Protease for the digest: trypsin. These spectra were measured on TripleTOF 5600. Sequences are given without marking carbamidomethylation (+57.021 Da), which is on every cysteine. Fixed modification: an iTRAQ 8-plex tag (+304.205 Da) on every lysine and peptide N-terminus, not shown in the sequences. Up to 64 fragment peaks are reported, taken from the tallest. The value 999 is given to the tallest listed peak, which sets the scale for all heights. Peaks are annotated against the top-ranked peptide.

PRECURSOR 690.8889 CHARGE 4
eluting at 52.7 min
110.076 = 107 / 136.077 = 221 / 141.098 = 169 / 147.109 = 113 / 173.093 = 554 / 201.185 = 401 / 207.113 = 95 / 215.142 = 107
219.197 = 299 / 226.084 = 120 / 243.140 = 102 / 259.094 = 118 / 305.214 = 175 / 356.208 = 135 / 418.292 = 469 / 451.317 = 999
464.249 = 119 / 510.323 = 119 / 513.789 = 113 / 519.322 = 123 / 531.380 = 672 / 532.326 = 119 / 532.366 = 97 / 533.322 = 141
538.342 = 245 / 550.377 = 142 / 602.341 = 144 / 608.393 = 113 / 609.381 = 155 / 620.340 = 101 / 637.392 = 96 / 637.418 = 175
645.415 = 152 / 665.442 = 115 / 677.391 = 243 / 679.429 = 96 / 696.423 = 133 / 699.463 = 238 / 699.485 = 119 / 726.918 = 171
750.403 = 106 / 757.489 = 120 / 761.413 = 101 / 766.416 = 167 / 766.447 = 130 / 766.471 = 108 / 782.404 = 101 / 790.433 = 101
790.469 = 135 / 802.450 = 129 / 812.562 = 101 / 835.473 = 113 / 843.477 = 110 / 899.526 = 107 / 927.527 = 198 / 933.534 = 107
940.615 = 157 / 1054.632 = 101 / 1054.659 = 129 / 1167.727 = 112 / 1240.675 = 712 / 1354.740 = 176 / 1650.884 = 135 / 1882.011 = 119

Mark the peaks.
451.317: y1 +K
550.377: y2 +V
637.418: y3 +S
766.471: y4 +E
790.469: b5
927.527: b6 +H
513.789: b7^2 +V
1240.675: b9 +VD
677.391: b10^2 +L
726.918: b11^2 +V
1882.011: b15
602.341: y8-H2O^2
1650.884: b13-H2O
899.526: a6
305.214: cleaved tag

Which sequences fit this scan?
TLGVDHVVDLVSENVIESVK - 98%